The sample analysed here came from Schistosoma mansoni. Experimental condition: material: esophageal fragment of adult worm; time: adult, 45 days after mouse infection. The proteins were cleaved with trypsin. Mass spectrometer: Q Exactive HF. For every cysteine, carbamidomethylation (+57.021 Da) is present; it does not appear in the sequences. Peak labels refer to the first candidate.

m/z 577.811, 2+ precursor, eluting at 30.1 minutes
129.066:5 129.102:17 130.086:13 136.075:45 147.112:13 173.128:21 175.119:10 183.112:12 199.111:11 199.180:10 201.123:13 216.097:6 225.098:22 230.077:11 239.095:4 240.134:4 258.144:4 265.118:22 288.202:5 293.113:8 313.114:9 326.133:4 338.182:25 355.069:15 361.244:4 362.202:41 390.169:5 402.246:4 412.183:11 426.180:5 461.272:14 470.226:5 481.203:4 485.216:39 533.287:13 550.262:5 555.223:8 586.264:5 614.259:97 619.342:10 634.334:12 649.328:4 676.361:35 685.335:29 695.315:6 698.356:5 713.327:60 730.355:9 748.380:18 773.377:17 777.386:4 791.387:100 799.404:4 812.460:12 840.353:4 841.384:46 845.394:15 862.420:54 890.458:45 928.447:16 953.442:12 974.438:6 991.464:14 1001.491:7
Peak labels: y(1) 147.112, y(3) 361.244, y(7) 812.460, b(2) 230.077, b(6) 695.315, y(1)-H2O 129.102, y(1)-NH3 130.086, b(3)-NH3 326.133
Plausible peptides:
1) NDLTNHVTIK (confidence 0.90)
Mods: none
Chemical formula: C49H83N15O17
Matched intensity: 7%
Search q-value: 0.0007
Neutral mass: 1153.607 Da
Looks chimeric with: YENNTMNIR (2+), giving y(1) 175.119, y(2) 288.202, b(2) 293.113, y(3) 402.246, y(4) 533.287, y(5) 634.334, y(6) 748.380, y(7) 862.420, y(8) 991.464